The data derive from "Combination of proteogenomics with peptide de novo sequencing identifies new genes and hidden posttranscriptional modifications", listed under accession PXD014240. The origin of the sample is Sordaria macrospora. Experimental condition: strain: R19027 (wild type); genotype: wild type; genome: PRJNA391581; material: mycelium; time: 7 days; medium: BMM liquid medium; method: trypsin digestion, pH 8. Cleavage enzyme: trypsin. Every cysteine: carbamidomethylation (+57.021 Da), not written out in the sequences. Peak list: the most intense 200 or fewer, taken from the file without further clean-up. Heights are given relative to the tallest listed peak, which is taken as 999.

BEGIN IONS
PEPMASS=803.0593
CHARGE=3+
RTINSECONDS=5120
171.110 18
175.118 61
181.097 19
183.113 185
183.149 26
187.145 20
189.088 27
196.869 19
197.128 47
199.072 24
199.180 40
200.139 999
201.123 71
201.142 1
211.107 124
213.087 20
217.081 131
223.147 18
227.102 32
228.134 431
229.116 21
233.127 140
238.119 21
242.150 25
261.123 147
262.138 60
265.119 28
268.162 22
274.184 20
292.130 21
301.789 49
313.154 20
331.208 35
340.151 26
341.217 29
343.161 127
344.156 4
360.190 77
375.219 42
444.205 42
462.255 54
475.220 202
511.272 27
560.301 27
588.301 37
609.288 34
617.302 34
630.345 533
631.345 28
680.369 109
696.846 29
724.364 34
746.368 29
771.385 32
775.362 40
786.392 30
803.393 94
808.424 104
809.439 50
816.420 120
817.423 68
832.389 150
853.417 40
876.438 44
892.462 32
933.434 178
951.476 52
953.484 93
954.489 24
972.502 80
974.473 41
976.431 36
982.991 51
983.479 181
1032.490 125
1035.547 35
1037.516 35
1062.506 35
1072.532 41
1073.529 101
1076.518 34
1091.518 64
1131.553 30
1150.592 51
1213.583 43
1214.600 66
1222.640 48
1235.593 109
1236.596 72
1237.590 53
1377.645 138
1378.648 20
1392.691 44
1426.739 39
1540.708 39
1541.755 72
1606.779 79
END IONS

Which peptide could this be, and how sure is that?
NLDTPYVDLYLM[Oxidation]HWPASLDK
Match probability: 0.99

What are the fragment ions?
200.14 a2, 201.14 a2 iso1, 211.11 b2-NH3, 228.13 b2, 262.14 y2, 343.16 b3, 360.19 int. PYV, 375.22 y3, 444.21 b4, 462.26 y4, 475.22 int. PYVD, 588.30 int. PYVDL, 630.35 y6, 631.35 y6 iso1, 816.42 y7, 817.42 y7 iso1, 953.48 y8, 954.49 y8 iso1, 1073.53 b18++, 1213.58 y10
Apparently also in the isolation window: SAITAAQWETIYTYQTTFGVR, 3+, precursor 803.07. Ions: 175.12 y1, 331.21 y3, 680.37 y6, 808.42 y7, 1072.53 y9